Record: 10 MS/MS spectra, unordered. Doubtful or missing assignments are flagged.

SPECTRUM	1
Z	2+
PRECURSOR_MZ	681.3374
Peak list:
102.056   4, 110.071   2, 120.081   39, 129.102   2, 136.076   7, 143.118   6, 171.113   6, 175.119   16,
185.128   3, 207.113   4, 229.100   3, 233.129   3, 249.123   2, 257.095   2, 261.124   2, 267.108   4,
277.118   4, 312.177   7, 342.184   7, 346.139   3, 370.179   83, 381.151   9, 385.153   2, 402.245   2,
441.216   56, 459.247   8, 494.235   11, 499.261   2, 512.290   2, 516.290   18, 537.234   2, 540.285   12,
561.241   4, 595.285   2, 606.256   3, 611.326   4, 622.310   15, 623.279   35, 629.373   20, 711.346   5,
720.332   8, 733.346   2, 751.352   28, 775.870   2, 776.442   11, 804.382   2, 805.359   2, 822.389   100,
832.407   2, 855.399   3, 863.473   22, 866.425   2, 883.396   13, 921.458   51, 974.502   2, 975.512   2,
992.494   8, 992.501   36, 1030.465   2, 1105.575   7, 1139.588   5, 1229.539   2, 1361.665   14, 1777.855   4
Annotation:
- 102.06: imm(E)
- 110.07: imm(H)
- 120.08: imm(F)
- 136.08: imm(Y)
- 143.12: internal AV-CO
- 171.11: internal AV
- 175.12: y1
- 185.13: internal LA
- 229.10: a2
- 257.10: b2
- 312.18: y2
- 342.18: a3
- 370.18: b3
- 441.22: b4
- 459.25: y3
- 512.29: a5
- 540.29: b5
- 611.33: b6
- 622.31: y4
- 733.35: y5-H2O
- 751.35: y5
- 804.38: y6-H2O
- 805.36: y6-NH3
- 822.39: y6
- 921.46: y7
- 992.49: y8
- 1105.58: y9
- 1361.67: precursor
Rank 1: C(+39.99)LLAVAEYFHR (confidence 75%) or none of these (confidence 25%)

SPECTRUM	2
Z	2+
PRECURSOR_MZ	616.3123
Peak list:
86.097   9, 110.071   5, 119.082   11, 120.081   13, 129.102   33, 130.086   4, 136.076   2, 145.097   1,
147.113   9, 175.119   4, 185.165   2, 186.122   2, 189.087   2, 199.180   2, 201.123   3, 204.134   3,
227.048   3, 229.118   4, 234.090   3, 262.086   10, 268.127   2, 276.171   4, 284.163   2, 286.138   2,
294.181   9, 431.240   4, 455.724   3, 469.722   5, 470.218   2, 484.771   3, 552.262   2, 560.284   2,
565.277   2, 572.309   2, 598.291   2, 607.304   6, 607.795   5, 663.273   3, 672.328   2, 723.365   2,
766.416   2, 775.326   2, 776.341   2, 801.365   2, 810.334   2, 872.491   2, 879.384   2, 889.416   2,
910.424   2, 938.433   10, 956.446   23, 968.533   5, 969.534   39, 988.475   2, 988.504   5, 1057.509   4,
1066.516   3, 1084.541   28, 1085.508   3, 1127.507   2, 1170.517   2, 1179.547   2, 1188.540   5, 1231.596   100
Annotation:
- 86.10: imm(L/I)
- 110.07: imm(H)
- 120.08: imm(F)
- 129.10: y1-H2O
- 130.09: y1-NH3
- 147.11: y1
- 268.13: internal D(-18.01)LG
- 276.17: b2
- 294.18: y2
- 431.24: y3
- 469.72: b8^2
- 470.22: y8-NH3^2
- 560.28: y4
- 607.30: precursor-H2O^2
- 607.80: precursor-NH3^2
- 938.43: b8
- 956.45: y8
- 1057.51: a9
- 1084.54: y9
- 1085.51: b9
Rank 1: FKD(-18.01)LGEEHFK (confidence 75%) or FKDLGE(-18.01)EHFK (confidence 10%)
The peaks do not settle the modification site.

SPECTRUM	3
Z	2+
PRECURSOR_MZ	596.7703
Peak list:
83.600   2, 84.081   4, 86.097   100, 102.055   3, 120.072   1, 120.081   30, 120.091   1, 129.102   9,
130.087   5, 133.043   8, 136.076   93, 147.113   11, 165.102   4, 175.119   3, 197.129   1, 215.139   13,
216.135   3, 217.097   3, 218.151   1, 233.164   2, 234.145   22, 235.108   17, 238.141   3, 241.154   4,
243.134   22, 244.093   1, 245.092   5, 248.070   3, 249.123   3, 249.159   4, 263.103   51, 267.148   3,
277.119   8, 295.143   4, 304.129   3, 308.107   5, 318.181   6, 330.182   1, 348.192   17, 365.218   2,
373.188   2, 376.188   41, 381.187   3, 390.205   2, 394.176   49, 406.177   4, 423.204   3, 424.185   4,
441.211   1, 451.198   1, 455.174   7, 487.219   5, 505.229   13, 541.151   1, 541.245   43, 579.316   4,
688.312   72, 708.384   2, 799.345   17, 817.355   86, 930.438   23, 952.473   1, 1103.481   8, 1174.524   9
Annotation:
- 84.08: imm(K-NH3)
- 86.10: imm(L/I)
- 102.06: imm(E)
- 120.08: imm(F)
- 129.10: y1-H2O
- 130.09: y1-NH3
- 133.04: imm(C(cam))
- 136.08: imm(Y)
- 147.11: y1
- 215.14: internal LE-CO
- 216.14: y2-H2O
- 234.15: y2
- 235.11: a2
- 243.13: internal LE
- 245.09: b2-H2O
- 248.07: internal C(+57.02)S
- 249.12: internal EF-CO
- 263.10: b2
- 267.15: internal FF-CO
- 277.12: internal EF
- 295.14: internal FF
- 308.11: internal FC(+57.02)
- 348.19: a3
- 376.19: b3
- 390.21: internal LEF
- 394.18: y3
- 406.18: internal EFF-H2O
- 424.19: internal EFF
- 455.17: internal FFC(+57.02)
- 487.22: b4-H2O
- 505.23: b4
- 541.25: y4
- 688.31: y5
- 799.35: y6-H2O
- 817.36: y6
- 930.44: y7
Rank 1: (+27.99)-AYLEFFC(+57.02)SK (confidence 85%) or none of these (confidence 15%)

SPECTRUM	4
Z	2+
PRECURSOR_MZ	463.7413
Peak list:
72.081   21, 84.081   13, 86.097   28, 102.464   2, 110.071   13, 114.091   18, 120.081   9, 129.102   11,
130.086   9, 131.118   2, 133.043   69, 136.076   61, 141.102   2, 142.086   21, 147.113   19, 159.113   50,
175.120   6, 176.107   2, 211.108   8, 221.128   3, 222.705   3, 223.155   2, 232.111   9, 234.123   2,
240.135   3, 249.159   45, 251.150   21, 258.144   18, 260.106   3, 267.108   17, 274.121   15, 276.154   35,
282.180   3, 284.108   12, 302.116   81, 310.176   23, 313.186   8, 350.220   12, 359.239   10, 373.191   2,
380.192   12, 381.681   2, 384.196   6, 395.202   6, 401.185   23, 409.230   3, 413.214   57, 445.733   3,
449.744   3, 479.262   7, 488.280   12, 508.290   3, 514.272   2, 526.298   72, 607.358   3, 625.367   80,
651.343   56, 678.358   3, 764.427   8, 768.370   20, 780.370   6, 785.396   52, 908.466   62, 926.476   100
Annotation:
- 72.08: imm(V)
- 84.08: imm(K-NH3)
- 86.10: imm(L/I)
- 110.07: imm(H)
- 114.09: a1
- 129.10: y1-H2O
- 130.09: y1-NH3
- 133.04: imm(C(cam))
- 142.09: b1
- 147.11: y1
- 223.16: internal LH-CO
- 232.11: internal C(+57.02)V-CO
- 251.15: internal LH
- 258.14: y2-H2O
- 260.11: internal C(+57.02)V
- 267.11: internal HE
- 274.12: a2
- 276.15: y2
- 284.11: b2-H2O
- 302.12: b2
- 313.19: y5^2
- 350.22: internal VLH
- 373.19: a3
- 380.19: internal LHE
- 381.68: b6-H2O^2
- 384.20: y6-H2O^2
- 395.20: y3-H2O
- 401.19: b3
- 413.21: y3
- 479.26: internal VLHE
- 508.29: y4-H2O
- 514.27: b4
- 526.30: y4
- 607.36: y5-H2O
- 625.37: y5
- 768.37: y6-NH3
- 780.37: b6
- 785.40: y6
- 926.48: precursor
Rank 1: (+27.99)-LC(+57.02)VLHEK (confidence 85%) or none of these (confidence 15%)

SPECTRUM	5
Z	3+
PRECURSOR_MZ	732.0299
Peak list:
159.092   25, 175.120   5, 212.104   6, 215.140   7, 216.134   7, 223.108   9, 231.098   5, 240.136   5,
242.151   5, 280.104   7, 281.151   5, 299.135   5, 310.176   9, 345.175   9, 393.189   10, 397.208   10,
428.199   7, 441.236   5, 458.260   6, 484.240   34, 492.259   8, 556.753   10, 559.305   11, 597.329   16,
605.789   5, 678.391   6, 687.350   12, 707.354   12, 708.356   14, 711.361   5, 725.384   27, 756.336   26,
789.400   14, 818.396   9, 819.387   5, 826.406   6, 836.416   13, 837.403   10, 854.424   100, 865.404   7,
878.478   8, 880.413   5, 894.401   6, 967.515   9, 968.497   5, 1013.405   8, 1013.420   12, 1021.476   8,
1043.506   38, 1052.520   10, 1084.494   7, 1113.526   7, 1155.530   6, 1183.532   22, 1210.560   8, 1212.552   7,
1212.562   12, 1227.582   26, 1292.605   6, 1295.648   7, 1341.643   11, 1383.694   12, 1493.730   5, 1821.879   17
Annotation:
- 215.14: internal LT
- 216.13: b2
- 231.10: internal TE
- 242.15: internal QI
- 310.18: y2
- 345.18: b3
- 397.21: y3
- 441.24: b4-NH3
- 458.26: b4
- 484.24: y4
- 559.31: b5
- 597.33: y5
- 605.79: b11-NH3^2
- 708.36: y6-NH3
- 725.38: y6
- 789.40: b7
- 818.40: y14^2
- 836.42: y7-H2O
- 837.40: y7-NH3
- 854.42: y7
- 967.52: y8
- 1210.56: b11-NH3
- 1227.58: b11
- 1292.61: y11
Rank 1: SKELTTEID(-18.01)NNIEQISSYK (confidence 85%) or none of these (confidence 15%)

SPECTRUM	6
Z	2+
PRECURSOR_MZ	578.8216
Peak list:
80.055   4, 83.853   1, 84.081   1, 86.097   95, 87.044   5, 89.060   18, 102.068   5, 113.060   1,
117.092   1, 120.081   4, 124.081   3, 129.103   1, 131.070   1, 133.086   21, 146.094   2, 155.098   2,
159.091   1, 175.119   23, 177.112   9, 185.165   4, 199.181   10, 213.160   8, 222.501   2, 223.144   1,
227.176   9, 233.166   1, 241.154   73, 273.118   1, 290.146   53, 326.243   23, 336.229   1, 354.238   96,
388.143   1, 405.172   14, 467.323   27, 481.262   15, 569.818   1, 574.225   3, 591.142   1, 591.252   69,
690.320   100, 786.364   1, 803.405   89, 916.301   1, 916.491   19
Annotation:
- 86.10: imm(L/I)
- 159.09: imm(W)
- 175.12: y1
- 199.18: internal LL-CO
- 213.16: a2
- 223.14: b2-H2O
- 227.18: internal LL
- 241.15: b2
- 273.12: y2-NH3
- 290.15: y2
- 326.24: a3
- 336.23: b3-H2O
- 354.24: b3
- 388.14: y3-NH3
- 405.17: y3
- 467.32: b4
- 569.82: precursor-H2O^2
- 574.23: y4-NH3
- 591.25: y4
- 690.32: y5
- 803.41: y6
- 916.49: y7
Rank 1: (+27.99)-VLLLVWDDR (confidence 45%) or (+27.99)-VILLVWDDR (confidence 45%)
Mass alone cannot separate the I and L versions.

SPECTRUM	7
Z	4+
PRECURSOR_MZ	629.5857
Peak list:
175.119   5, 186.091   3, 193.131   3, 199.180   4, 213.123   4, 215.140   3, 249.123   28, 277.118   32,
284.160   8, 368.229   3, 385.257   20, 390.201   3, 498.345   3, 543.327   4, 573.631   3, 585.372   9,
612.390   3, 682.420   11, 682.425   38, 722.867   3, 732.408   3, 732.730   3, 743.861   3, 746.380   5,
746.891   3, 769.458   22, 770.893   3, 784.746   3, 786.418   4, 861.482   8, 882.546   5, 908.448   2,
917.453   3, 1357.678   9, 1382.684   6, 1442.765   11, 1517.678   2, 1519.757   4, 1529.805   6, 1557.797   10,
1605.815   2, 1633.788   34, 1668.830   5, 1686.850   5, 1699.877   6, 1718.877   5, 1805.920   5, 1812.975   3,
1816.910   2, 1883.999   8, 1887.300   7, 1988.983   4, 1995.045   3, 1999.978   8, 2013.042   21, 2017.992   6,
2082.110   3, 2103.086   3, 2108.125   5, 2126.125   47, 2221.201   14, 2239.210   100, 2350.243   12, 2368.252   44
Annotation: none
Rank 1: no peptide assigned

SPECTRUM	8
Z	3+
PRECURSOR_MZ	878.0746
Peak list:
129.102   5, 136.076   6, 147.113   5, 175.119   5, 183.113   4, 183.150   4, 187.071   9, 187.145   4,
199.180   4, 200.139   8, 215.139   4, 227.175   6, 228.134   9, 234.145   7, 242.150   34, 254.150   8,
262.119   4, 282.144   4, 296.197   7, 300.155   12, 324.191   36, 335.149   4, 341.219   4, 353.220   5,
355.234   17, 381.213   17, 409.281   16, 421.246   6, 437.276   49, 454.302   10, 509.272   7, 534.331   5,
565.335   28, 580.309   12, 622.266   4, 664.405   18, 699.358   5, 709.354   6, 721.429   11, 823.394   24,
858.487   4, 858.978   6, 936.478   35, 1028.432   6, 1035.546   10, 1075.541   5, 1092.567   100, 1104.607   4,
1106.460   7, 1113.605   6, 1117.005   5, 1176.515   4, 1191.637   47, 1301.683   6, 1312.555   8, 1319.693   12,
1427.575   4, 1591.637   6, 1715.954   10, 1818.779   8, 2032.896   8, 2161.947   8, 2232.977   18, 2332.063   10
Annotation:
- 136.08: imm(Y)
- 175.12: y1
- 187.07: b2
- 282.14: b3-H2O
- 300.16: b3
- 335.15: y2
- 381.21: b4-H2O
- 622.27: y5
- 1028.43: y8
- 1117.01: y18^2
- 1312.56: y10
- 1427.58: y11
- 1818.78: y14
- 2032.90: y16
- 2161.95: y17
- 2232.98: y18
- 2332.06: y19
Rank 1: EGIVAETIN(+0.98)LYDHFFMQTGEC(+57.02)R at M+1 (confidence 80%) or EGIVAETINLYDHFFMQTGEC(+57.02)R at M+2 (confidence 5%)
Either deamidation, or the instrument picked a heavier isotope.

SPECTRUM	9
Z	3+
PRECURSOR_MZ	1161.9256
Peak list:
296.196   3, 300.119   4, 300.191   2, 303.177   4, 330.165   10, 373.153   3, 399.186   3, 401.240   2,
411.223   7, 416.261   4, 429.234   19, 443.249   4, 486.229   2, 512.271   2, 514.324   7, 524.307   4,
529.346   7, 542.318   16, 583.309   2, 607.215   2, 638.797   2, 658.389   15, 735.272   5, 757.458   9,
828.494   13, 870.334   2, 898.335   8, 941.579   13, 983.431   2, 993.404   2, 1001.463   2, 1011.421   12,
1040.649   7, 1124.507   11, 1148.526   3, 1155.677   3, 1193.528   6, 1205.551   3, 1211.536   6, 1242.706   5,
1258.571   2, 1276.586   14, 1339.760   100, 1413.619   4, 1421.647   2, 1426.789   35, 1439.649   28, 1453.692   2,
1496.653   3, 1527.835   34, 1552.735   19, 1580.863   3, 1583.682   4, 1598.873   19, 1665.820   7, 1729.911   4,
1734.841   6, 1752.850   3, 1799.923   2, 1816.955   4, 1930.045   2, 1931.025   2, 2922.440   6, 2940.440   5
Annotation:
- 300.12: internal PSD
- 300.19: b3
- 303.18: y2
- 330.17: internal ISE
- 399.19: internal PSDV
- 401.24: a4
- 411.22: b4-H2O
- 416.26: y3
- 429.23: b4
- 443.25: internal ISEL
- 512.27: internal PSDVL
- 514.32: a5
- 524.31: b5-H2O
- 529.35: y4
- 542.32: b5
- 583.31: internal PSDVLA
- 607.22: internal PSDC(+57.02)F
- 658.39: y5
- 757.46: y6
- 828.49: y7
- 941.58: y8
- 1001.46: b9
- 1040.65: y9
- 1148.53: b10
- 1155.68: y10
- 1205.55: b11
- 1242.71: y11
- 1258.57: b12-H2O
- 1276.59: b12
- 1339.76: y12
- 1421.65: b13-H2O
- 1426.79: y13
- 1439.65: b13
- 1527.84: y14
- 1552.74: b14
- 1580.86: y15-H2O
- 1598.87: y15
- 1665.82: b15
- 1729.91: y16
- 1734.84: b16-H2O
- 1752.85: b16
- 1799.92: y17-NH3
- 1816.96: y17
- 1930.05: y18
- 2922.44: y27-H2O
- 2940.44: y27
Rank 1: VISELPSDC(+57.02)FGAYIISMATSPSDVLAVELLQR at M+2 (confidence 99%)

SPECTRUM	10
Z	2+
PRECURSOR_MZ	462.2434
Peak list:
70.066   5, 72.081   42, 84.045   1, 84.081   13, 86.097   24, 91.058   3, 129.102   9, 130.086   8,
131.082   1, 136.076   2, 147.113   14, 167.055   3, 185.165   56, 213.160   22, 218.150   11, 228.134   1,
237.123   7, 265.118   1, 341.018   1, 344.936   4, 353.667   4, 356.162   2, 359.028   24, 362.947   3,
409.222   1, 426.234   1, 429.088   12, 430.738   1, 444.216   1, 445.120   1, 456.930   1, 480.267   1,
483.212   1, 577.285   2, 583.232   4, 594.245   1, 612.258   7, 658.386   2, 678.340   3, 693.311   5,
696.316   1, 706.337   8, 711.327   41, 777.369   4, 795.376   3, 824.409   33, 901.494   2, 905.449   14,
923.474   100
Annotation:
- 72.08: imm(V)
- 84.05: imm(E-H2O)
- 84.08: imm(K-NH3)
- 86.10: imm(L/I)
- 129.10: y1-H2O
- 130.09: y1-NH3
- 147.11: y1
- 185.17: a2
- 213.16: b2
- 218.15: y2
- 356.16: y6^2
- 483.21: y4
- 594.25: y5-H2O
- 612.26: y5
- 678.34: a6
- 693.31: y6-H2O
- 706.34: b6
- 711.33: y6
- 777.37: b7
- 824.41: y7
- 923.47: precursor
Rank 1: VLVENEAK, carrying a sodium ion in place of a proton (+21.982 Da) at an undetermined site (confidence 90%)

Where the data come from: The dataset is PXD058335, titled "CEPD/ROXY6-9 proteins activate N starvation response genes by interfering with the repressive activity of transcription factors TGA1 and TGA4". The analysed material came from Arabidopsis thaliana. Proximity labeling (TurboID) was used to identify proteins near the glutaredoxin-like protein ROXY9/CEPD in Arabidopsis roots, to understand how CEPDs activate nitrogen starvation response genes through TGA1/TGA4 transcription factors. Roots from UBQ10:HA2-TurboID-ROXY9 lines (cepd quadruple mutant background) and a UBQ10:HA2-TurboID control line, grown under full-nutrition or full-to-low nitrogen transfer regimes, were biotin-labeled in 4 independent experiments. The digest was prepared with trypsin. Run on Q Exactive HF. Peaks come from MaxQuant's processed lists, in which most multiply charged fragments are given as 1+.